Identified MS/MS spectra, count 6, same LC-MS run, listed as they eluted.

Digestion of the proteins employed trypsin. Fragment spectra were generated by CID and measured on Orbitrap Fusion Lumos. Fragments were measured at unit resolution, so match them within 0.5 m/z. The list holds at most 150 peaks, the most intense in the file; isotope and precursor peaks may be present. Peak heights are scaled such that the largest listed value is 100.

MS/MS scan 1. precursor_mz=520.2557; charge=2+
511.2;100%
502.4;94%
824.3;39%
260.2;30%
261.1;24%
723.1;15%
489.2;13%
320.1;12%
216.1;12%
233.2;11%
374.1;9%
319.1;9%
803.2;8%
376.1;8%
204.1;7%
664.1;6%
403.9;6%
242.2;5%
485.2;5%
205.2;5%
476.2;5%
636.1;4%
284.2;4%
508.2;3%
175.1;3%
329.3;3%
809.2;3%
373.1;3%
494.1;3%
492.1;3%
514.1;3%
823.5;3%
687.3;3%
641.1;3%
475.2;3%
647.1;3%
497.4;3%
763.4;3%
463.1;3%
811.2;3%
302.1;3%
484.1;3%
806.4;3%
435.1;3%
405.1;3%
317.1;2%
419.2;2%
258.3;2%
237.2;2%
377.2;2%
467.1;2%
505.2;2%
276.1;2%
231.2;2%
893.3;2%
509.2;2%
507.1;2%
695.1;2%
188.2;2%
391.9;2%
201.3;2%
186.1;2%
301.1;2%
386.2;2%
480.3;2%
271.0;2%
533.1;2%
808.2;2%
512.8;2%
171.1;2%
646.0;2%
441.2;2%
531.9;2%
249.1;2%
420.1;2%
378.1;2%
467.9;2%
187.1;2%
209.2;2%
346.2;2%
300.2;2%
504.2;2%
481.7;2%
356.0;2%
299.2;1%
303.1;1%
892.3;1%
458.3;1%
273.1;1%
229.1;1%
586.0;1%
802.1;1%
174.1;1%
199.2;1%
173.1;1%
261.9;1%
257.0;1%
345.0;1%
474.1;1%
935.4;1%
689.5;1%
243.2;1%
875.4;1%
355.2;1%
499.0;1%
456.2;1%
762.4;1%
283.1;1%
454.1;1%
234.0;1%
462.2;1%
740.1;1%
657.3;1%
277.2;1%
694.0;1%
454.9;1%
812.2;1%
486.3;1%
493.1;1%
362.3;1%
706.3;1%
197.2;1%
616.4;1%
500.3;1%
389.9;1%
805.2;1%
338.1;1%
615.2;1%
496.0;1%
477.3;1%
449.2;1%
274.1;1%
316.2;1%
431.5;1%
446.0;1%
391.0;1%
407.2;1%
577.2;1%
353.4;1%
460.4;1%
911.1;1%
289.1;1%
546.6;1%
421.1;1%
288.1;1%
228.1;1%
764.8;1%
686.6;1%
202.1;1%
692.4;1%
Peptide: NTTSFLNDK, 99%
Mods: none
Calculated monoisotopic mass: 1038.4982 Da
Precursor error: -1.3 ppm
Neutral mass: 1038.497 Da
Assigned peaks:
- 216.1: b2+
- 317.1: b3+
- 319.1: y5++
- 376.1: y3+
- 377.2: y3+ isotope
- 403.9: b4+
- 489.2: y4+
- 511.2: precursor-H2O++
- 647.1: b6-NH3+
- 664.1: b6+
- 723.1: y6+
- 824.3: y7+
- 893.3: b8+

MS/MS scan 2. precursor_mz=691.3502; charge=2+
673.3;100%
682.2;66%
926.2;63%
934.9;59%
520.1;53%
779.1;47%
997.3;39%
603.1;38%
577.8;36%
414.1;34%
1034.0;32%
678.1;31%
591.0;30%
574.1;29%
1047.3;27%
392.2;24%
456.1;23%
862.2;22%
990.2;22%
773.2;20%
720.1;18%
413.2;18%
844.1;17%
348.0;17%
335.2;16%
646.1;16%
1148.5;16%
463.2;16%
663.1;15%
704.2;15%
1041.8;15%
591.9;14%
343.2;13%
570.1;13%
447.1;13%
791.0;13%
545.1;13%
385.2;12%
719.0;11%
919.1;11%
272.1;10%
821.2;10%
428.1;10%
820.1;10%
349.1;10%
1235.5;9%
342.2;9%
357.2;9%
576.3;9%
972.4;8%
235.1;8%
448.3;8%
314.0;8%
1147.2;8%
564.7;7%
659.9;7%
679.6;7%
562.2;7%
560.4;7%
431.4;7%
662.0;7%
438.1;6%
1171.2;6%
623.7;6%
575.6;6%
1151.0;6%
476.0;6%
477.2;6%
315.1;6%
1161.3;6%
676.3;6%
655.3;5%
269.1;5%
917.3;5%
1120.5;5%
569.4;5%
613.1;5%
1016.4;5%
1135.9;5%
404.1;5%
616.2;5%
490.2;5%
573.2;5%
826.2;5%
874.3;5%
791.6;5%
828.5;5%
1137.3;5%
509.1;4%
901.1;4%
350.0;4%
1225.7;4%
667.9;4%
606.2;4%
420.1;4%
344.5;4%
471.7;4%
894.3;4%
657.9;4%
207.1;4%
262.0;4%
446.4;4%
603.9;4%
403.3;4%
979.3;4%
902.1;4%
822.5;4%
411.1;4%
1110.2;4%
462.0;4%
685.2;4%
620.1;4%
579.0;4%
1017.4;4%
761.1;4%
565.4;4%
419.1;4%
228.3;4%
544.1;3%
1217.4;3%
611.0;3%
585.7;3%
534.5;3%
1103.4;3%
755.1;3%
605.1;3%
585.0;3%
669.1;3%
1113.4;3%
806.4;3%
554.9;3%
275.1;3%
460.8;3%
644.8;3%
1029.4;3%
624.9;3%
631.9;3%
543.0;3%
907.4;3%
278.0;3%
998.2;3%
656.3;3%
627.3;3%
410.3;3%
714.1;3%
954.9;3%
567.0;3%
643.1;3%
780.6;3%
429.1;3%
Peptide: GVDIAFTSAGAGTSK, 99%
Mods: none
Calculated monoisotopic mass: 1380.6885 Da
Precursor error: -1.9 ppm
Neutral mass: 1380.686 Da
Assigned peaks:
- 392.2: y4+
- 428.1: a5+
- 438.1: b5-H2O+
- 456.1: b5+
- 463.2: y5+
- 520.1: y6+
- 574.1: y7-NH3+
- 603.1: b6+
- 603.9: b6+ isotope
- 678.1: y8+
- 682.2: precursor-H2O++
- 704.2: b7+
- 773.2: b8-H2O+
- 779.1: y9+
- 844.1: b9-H2O+
- 862.2: b9+
- 919.1: b10+
- 926.2: y10+
- 979.3: y11-H2O+
- 990.2: b11+
- 997.3: y11+
- 998.2: y11+ isotope
- 1029.4: b12-H2O+
- 1047.3: b12+
- 1148.5: b13+
- 1217.4: b14-H2O+
- 1235.5: b14+

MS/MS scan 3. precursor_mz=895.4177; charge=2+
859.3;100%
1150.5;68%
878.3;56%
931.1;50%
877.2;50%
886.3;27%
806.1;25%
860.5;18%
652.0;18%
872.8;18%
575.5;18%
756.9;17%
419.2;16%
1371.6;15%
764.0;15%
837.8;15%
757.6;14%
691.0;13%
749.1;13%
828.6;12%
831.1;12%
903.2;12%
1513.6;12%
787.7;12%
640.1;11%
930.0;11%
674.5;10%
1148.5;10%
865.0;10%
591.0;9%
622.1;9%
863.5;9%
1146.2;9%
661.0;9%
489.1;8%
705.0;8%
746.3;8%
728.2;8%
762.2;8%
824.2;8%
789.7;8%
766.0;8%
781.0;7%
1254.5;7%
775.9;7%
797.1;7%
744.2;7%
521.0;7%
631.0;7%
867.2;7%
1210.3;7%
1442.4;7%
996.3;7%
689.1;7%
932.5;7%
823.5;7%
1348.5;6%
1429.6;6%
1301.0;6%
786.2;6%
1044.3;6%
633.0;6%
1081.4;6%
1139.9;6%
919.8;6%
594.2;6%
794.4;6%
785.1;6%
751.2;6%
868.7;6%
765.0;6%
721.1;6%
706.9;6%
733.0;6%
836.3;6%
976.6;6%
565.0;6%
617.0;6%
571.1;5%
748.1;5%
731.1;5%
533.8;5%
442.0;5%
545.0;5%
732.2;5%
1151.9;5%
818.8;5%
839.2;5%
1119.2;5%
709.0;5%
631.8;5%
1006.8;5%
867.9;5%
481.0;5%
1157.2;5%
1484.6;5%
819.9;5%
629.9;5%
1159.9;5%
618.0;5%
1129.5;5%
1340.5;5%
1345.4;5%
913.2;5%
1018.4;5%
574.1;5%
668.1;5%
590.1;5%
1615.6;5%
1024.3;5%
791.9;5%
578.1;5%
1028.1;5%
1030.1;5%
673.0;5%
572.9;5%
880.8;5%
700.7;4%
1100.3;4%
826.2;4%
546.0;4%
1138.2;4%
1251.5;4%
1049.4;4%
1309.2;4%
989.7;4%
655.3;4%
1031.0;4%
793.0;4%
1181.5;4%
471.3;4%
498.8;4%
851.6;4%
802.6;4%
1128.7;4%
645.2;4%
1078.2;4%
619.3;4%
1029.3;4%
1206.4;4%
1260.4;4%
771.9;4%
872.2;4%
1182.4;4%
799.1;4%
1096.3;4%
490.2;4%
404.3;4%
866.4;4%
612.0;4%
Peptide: [Gln->pyro-Glu]-QWGSPTPGHPEVDIMR, 99%
Mods: cyclisation to pyroglutamate on the N-terminus
Calculated monoisotopic mass: 1788.8254 Da
Precursor error: -2.5 ppm
Neutral mass: 1788.821 Da
Assigned peaks:
- 419.2: y3+
- 622.1: b6-H2O+
- 831.1: y15-H2O++
- 859.3: y7+
- 860.5: y7+ isotope
- 886.3: precursor-H2O++
- 1150.5: y10+
- 1251.5: y11+
- 1371.6: b13+
- 1484.6: b14+
- 1615.6: b15+

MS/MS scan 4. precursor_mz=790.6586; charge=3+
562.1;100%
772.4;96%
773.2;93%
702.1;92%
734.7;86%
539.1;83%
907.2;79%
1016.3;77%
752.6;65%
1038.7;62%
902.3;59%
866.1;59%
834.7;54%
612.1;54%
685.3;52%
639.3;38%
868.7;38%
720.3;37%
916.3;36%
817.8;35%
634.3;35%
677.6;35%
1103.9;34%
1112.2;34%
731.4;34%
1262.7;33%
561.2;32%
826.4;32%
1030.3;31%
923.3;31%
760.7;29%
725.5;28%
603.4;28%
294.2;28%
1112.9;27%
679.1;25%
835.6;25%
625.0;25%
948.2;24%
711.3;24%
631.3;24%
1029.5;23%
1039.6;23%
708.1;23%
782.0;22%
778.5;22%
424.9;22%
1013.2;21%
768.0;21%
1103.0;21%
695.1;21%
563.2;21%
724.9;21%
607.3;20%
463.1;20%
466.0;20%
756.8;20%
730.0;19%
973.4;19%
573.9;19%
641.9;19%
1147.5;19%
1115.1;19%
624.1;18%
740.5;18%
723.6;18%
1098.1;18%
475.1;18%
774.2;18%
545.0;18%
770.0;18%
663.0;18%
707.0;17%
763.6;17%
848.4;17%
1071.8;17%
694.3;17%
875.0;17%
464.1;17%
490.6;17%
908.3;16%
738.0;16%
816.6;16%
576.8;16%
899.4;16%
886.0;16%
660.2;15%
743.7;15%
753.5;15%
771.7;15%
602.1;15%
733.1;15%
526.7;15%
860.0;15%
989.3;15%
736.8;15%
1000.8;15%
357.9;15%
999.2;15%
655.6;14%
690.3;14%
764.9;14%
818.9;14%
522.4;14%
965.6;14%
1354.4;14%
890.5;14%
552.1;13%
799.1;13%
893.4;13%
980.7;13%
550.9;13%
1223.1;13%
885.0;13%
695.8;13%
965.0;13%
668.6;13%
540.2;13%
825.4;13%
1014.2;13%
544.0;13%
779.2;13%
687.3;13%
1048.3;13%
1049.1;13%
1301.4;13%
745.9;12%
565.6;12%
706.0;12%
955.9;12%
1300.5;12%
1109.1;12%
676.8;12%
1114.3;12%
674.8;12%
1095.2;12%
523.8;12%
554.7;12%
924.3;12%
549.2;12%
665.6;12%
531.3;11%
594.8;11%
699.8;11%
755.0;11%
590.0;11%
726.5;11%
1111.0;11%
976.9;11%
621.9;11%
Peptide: AHDYFTMGGQDMNEAYNMFK, 99%
Mods: none
Calculated monoisotopic mass: 2368.9551 Da
Precursor error: -0.5 ppm
Neutral mass: 2368.954 Da
Assigned peaks:
- 539.1: y4+
- 540.2: y4+ isotope
- 554.7: b10++
- 612.1: b11++
- 677.6: b12++
- 695.8: y11++
- 702.1: y5+
- 734.7: b13++
- 752.6: y13++
- 773.2: y6+
- 774.2: y6+ isotope
- 799.1: b14++
- 834.7: b15++
- 866.1: b7+
- 868.7: y15++
- 902.3: y7+
- 916.3: b16++
- 923.3: b8+
- 924.3: b8+ isotope
- 973.4: b17++
- 999.2: y8-NH3+
- 1016.3: y8+
- 1038.7: b18++
- 1112.2: b19++
- 1354.4: b12+

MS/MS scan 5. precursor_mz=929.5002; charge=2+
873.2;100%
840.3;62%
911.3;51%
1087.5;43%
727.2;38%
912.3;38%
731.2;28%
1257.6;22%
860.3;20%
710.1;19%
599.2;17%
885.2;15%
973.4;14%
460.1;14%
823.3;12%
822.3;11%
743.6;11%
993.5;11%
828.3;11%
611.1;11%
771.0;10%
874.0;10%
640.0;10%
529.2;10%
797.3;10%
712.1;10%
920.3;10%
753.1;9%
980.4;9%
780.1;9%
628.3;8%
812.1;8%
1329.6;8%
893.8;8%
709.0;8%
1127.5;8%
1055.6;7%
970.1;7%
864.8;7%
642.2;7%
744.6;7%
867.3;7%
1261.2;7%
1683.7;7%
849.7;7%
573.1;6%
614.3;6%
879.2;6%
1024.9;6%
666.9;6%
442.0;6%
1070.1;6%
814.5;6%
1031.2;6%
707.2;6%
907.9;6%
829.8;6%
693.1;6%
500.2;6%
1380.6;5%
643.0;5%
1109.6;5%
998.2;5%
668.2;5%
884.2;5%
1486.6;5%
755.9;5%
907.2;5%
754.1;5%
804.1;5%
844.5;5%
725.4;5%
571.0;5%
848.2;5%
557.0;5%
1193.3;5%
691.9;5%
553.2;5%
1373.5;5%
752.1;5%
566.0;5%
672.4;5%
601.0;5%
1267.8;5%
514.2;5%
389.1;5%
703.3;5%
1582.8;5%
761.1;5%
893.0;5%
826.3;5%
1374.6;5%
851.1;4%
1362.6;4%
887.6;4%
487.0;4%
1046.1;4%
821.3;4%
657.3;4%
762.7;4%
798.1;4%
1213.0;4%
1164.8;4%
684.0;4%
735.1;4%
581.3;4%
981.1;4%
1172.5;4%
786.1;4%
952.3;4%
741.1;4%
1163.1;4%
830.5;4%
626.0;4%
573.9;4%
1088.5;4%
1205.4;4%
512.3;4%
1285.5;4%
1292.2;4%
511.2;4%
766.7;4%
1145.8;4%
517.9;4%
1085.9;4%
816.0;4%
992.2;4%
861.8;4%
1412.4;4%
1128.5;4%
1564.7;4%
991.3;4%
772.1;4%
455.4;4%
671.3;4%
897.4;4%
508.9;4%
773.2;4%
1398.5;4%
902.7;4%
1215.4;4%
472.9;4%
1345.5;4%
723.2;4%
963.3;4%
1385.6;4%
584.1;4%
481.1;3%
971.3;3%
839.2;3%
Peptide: ELETQGINLEGTIALTR, 99%
Mods: none
Calculated monoisotopic mass: 1856.9844 Da
Precursor error: +0.8 ppm
Protein's organism: Mus musculus
Neutral mass: 1856.986 Da
Assigned peaks:
- 389.1: y3+
- 460.1: y4+
- 472.9: b4+
- 584.1: b5-NH3+
- 640.0: b6-H2O+
- 731.2: y7+
- 743.6: y14++
- 753.1: b7-H2O+
- 771.0: b7+
- 772.1: b7+ isotope
- 860.3: y8+
- 867.3: b8-H2O+
- 885.2: b8+
- 920.3: precursor-H2O++
- 973.4: y9+
- 980.4: b9-H2O+
- 998.2: b9+
- 1087.5: y10+
- 1088.5: y10+ isotope
- 1127.5: b10+
- 1128.5: b10+ isotope
- 1257.6: y12+
- 1285.5: b12+
- 1380.6: b13-H2O+
- 1385.6: y13+
- 1398.5: b13+
- 1486.6: y14+
- 1564.7: b15-H2O+
- 1683.7: b16+

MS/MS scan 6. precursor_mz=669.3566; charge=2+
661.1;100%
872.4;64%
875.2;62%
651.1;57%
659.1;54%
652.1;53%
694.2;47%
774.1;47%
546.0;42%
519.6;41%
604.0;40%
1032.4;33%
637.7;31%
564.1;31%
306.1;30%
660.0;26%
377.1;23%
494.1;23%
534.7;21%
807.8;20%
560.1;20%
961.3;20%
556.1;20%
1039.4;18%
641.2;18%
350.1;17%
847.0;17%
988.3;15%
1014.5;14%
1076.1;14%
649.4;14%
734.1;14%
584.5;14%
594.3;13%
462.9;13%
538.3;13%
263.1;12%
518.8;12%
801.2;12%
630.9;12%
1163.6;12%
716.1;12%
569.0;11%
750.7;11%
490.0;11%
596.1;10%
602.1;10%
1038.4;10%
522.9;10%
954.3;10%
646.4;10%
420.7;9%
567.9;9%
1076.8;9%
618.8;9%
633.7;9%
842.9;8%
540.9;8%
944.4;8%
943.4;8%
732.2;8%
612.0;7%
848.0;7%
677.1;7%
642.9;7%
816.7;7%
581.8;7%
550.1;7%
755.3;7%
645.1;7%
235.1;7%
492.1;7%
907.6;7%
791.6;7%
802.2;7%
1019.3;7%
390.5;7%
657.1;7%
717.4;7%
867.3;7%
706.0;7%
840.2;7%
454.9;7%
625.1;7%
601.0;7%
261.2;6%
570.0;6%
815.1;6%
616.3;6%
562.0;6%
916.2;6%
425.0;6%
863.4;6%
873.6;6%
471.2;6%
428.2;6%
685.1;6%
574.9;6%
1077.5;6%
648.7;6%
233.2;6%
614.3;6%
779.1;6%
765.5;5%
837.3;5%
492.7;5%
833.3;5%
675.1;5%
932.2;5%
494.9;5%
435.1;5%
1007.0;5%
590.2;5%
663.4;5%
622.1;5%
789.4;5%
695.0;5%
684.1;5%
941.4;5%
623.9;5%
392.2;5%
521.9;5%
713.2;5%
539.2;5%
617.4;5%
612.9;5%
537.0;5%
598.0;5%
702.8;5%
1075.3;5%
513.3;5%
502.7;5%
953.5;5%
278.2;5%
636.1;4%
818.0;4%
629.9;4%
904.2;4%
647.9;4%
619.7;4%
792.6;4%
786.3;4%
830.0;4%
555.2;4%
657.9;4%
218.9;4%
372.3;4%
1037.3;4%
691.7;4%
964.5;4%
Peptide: AFMLTIGNLAMR, 99%
Mods: none
Calculated monoisotopic mass: 1336.6995 Da
Precursor error: -0.7 ppm
Neutral mass: 1336.699 Da
Assigned peaks:
- 218.9: b2+
- 306.1: y2+
- 350.1: b3+
- 377.1: y3+
- 435.1: a4+
- 462.9: b4+
- 490.0: y4+
- 546.0: b5-H2O+
- 560.1: y10++
- 564.1: b5+
- 604.0: y5+
- 633.7: y11++
- 659.1: b6-H2O+
- 660.0: b6-H2O+ isotope
- 661.1: y6+
- 677.1: b6+
- 716.1: b7-H2O+
- 734.1: b7+
- 774.1: y7+
- 875.2: y8+
- 943.4: b9-H2O+
- 961.3: b9+
- 988.3: y9+
- 1014.5: b10-H2O+
- 1032.4: b10+
- 1163.6: b11+